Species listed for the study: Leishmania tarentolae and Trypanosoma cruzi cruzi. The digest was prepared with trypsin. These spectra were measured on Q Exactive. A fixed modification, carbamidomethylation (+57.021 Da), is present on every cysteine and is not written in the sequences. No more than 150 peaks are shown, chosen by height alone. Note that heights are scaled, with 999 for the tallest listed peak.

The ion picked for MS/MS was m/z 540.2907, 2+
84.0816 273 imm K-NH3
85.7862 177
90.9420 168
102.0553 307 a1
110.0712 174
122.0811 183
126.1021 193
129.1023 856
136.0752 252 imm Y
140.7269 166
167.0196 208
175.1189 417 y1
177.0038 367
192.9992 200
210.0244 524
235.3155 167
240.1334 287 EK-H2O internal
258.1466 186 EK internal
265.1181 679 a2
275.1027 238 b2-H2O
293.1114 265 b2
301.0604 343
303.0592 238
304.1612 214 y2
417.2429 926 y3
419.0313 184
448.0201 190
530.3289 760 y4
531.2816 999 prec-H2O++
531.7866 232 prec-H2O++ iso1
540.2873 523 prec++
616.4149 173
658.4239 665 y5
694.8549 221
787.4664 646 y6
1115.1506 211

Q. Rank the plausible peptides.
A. EYEKLLER
Estimated probability: 0.99